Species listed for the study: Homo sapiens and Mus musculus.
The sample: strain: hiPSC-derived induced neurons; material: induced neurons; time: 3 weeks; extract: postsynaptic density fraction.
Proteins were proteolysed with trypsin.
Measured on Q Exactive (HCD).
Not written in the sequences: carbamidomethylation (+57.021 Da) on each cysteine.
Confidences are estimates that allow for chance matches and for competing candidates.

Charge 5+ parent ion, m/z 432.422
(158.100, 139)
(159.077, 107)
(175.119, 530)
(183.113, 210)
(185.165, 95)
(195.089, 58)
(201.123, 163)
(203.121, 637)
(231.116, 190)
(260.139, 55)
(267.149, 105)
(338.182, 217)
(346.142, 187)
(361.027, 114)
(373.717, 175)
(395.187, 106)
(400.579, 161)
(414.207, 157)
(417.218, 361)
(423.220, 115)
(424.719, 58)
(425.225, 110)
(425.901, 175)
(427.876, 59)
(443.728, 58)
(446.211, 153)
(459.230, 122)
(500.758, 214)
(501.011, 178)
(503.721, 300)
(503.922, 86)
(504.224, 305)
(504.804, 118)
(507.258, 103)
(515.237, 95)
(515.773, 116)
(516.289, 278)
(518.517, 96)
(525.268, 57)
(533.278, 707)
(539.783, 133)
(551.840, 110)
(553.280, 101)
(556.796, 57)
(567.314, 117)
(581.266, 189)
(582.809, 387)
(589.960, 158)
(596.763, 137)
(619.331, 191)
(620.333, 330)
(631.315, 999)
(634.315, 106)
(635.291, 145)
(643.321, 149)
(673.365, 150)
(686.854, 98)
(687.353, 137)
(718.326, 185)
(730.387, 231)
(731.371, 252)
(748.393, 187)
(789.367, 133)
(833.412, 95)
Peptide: SASKQFHNEVLKAHNEYR 99%
Mods: none
Calculated mass: 2157.0715 Da
Matched intensity: 27%
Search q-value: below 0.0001
Source protein: Golgi-associated plant pathogenesis-related protein 1 (GLIPR2, Q9H4G4)
Location: 4-21
Order not fixed by the main ion series: S1-A2, S3-F6, N8-E9, N15-E16
Ions assigned:
m/z 159.077: b2
m/z 175.119: y1
m/z 338.182: y2
m/z 395.187: y6++
m/z 459.230: y7++
m/z 503.922: y12+++
m/z 507.258: y8-NH3++
m/z 515.237: b9++
m/z 515.773: y8++
m/z 556.796: y9-NH3++
m/z 581.266: y4
m/z 631.315: b6-H2O
m/z 686.854: y11++
m/z 687.353: y11++ iso1
m/z 718.326: y5
m/z 789.367: y6